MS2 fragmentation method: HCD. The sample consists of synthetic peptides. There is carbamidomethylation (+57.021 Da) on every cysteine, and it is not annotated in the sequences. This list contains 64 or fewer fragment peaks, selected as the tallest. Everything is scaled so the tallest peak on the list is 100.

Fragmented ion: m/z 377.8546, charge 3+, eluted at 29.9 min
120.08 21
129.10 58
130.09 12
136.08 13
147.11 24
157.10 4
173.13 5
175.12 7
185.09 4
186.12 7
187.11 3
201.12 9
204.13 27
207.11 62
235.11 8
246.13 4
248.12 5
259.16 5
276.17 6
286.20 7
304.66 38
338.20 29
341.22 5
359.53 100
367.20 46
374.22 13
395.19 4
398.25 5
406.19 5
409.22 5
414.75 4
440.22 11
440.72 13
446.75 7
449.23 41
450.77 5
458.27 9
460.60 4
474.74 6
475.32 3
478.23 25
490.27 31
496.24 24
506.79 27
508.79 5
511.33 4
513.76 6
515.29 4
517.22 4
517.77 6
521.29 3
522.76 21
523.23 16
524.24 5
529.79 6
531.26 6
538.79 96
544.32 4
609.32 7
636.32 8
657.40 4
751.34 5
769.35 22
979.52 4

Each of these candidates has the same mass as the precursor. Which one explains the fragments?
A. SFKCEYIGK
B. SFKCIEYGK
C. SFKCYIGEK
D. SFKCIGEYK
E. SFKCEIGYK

(B)
A count of matched b and y ions gives 8 for A, 11 for B, 7 for C, 9 for D and 8 for E.

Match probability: 99%
Peak labels: 147.11 [y1]; 204.13 [y2]; 367.20 [y3]; 496.24 [y4]; 609.32 [y5]; 769.35 [y6]; 449.23 [y7 2+]; 522.76 [y8 2+]; 235.11 [b2]; 523.23 [b4]; 636.32 [b5]; 129.10 [y1-H2O]; 130.09 [y1-NH3]; 186.12 [y2-H2O]; 187.11 [y2-NH3]; 478.23 [y4-H2O]; 751.34 [y6-H2O]; 440.22 [y7-H2O 2+]; 440.72 [y7-NH3 2+]; 513.76 [y8-H2O 2+]; 207.11 [a2]; 276.17 [FK internal]; 531.26 [KCIE internal]; 120.08 [imm(F)]; 136.08 [imm(Y)]